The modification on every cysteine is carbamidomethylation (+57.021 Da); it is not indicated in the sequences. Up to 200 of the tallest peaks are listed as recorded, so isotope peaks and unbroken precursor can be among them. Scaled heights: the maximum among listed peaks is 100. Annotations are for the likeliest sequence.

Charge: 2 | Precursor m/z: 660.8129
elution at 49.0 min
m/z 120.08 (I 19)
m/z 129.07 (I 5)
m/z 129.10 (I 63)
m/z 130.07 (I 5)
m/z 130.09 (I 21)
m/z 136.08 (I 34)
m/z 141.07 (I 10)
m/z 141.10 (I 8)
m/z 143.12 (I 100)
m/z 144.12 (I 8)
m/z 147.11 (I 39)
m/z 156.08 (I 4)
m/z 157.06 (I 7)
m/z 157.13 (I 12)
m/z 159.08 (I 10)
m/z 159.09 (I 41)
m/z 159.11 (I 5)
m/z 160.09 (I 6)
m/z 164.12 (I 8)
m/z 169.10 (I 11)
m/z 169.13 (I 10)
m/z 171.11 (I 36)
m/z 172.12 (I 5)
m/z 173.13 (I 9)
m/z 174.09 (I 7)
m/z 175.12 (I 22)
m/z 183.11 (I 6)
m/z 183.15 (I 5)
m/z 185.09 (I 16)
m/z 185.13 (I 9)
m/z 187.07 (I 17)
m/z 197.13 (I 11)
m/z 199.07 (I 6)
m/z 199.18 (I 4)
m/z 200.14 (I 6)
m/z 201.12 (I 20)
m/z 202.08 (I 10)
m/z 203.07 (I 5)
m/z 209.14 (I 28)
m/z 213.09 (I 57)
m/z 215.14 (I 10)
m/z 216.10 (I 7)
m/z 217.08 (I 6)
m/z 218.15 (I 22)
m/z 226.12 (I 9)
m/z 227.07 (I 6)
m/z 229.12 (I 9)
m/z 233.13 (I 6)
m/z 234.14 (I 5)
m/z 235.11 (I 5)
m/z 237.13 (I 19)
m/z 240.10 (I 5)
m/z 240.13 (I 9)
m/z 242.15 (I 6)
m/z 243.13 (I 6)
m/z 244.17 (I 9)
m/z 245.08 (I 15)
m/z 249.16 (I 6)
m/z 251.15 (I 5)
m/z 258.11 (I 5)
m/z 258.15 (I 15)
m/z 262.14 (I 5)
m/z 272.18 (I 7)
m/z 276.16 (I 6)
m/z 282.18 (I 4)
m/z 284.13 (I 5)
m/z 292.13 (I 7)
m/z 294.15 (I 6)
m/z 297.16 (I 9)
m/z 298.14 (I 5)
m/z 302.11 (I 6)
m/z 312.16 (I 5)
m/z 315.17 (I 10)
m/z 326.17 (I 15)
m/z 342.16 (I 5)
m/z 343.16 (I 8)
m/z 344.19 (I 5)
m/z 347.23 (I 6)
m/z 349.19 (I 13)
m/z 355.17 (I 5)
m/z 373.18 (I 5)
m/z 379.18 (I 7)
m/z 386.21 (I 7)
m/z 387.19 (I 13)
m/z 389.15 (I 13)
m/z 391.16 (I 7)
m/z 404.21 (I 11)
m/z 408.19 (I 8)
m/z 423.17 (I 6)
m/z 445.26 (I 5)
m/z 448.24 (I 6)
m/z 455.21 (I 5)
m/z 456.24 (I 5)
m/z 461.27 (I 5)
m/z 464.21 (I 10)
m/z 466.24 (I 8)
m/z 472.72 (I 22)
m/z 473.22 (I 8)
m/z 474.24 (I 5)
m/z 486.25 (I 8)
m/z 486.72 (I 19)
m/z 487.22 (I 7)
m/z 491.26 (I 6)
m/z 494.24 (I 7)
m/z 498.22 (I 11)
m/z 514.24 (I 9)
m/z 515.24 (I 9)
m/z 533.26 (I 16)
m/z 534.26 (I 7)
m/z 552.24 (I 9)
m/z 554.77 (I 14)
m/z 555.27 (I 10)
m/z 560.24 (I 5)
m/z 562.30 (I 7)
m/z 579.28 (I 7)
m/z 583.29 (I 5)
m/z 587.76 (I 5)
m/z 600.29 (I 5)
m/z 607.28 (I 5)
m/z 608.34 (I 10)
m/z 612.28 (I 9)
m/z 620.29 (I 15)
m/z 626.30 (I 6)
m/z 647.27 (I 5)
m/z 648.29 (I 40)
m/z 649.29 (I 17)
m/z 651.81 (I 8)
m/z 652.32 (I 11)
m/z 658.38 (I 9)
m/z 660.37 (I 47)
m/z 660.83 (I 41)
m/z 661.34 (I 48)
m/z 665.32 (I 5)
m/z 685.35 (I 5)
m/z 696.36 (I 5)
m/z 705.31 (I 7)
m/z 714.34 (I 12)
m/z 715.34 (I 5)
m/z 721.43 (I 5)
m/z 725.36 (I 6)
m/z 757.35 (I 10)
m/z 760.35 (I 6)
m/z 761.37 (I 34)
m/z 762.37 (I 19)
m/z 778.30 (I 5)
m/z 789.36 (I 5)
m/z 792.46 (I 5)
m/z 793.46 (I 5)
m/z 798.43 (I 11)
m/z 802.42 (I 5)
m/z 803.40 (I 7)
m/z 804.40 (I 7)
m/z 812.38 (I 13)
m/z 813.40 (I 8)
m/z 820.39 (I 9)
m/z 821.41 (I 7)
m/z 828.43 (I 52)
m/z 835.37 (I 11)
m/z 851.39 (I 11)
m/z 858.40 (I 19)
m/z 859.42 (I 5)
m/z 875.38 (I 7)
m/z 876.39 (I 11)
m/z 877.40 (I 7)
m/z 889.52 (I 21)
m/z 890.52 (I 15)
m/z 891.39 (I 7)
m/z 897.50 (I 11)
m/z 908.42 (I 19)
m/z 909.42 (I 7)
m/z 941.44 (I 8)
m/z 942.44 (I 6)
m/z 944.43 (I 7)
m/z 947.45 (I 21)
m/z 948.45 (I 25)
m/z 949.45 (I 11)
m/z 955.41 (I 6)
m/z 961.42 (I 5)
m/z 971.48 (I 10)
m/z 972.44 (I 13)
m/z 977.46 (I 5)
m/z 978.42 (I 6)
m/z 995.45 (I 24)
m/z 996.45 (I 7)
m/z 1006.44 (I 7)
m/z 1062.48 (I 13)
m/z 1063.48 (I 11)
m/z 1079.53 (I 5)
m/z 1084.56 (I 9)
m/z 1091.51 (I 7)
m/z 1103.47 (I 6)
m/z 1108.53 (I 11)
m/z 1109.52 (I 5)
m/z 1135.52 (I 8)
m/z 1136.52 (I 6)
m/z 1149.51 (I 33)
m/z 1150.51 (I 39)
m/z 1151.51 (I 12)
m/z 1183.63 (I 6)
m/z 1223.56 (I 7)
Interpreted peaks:
mz,ion
129.10,y1-H2O
130.09,y1-NH3
147.11,y1
185.09,a2
200.14,y2-H2O
201.12,y2-NH3
213.09,b2
218.15,y2
240.13,int. LSG-H2O
258.15,int. LSG
326.17,b3
349.19,y3
423.17,int. GHNN
486.25,y4
486.72,b9^2+
487.22,b9^2+ M+1
498.22,y9^2+
552.24,b10^2+
554.77,y10^2+
555.27,y10^2+ M+1
587.76,b11^2+
600.29,y5
607.28,b6
612.28,y11^2+
714.34,y6
715.34,y6 M+1
835.37,b8
851.39,y7
891.39,y8-NH3
908.42,y8
909.42,y8 M+1
944.43,a9
955.41,b9-NH3
972.44,b9
978.42,y9-NH3
995.45,y9
996.45,y9 M+1
1091.51,y10-NH3
1103.47,b10
1108.53,y10
1223.56,y11
Top candidate: PDLSGHNNHMAK
Certainty: near certain, 99%
PTMs: none
Elemental formula: C54H85N19O18S
Theoretical neutral mass: 1319.6041 Da
Share of listed intensity explained: 24%
Protein match: Creatine kinase B-type (CKB, A0A6J2B855)
Protein positions: 21-32
Organism: Zalophus californianus
Observed mass: 1319.611 Da
Specificity: one end was not made by the enzyme
Order not fixed by the main ion series: none

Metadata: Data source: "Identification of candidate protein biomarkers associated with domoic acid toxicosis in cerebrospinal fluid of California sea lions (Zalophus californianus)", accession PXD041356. The sample originates from Zalophus californianus. Sample conditions: material: cerebrospinal fluid; setting: stranded animals in rehabilitation, collected post-mortem. The protease here was trypsin. Source instrument: Orbitrap Fusion Lumos.